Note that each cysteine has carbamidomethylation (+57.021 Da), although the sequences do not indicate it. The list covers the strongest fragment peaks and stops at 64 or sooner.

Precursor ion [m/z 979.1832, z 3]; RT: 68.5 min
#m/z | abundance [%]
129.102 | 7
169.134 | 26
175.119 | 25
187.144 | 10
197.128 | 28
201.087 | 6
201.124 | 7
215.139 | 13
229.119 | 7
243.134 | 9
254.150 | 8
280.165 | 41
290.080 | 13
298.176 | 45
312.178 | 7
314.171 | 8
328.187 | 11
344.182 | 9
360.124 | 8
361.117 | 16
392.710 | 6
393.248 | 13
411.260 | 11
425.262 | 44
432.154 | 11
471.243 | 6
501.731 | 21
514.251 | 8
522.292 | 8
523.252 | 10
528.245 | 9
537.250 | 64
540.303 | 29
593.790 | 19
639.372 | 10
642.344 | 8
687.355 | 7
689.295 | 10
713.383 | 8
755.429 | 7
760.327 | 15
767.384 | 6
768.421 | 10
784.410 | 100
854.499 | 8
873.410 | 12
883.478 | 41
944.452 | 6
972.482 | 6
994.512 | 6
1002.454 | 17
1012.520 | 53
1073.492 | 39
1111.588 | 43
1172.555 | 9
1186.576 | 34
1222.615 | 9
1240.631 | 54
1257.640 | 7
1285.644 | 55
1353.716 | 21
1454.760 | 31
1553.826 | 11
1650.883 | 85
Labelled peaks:
ion	m/z
y1+	175.119
y2+	312.178
y3+	425.262
y5+	687.355
y5++	344.182
y6+	784.410
y6++	392.710
y7+	883.478
y8+	1012.520
y9+	1111.588
y10+	1240.631
y11+	1353.716
y12+	1454.760
y13+	1553.826
y14+	1650.883
b2+	290.080
b3+	361.117
b4+	432.154
b6+	689.295
b7+	760.327
b8+	873.410
b9+	1002.454
b9++	501.731
b10+	1073.492
b10++	537.250
b11+	1186.576
b11++	593.790
b12+	1285.644
y6-NH3+	767.384
y8-H2O+	994.512
y10-H2O+	1222.615
y13-H2O++	768.421
b10-H2O++	528.245
internal VP-CO	169.134
internal TI-CO	187.144
internal VP	197.128
internal EA	201.087
internal VT	201.124
internal TI	215.139
internal EV	229.119
internal LE	243.134
internal PVT-H2O	280.165
internal PVT	298.176
internal EAL	314.171
internal VEV	328.187
internal PVTI	411.260
internal IEVE	471.243
internal PVTIE	540.303
internal PVTIEV	639.372
Match: CEAAKEALEALVPVTIEVEVPFDLHR, confident
Calculated monoisotopic mass: 2934.5161 Da; Precursor mass error: +4.0 ppm; Bonds covered: 22 of 25; Source protein: Vigilin (HDLBP, Q00341); Location: 960-985; Taxon: Homo sapiens

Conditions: The biological source of the sample is Homo sapiens. Sample details: clinical group: histologically normal; time: fetal; material: testis; extract: basic reversed-phase peptide fractionation; method: basic reversed-phase fractionation, LTQ Orbitrap Elite; fraction: 22. Proteins were cut into peptides with trypsin. How were the ions fragmented? By HCD.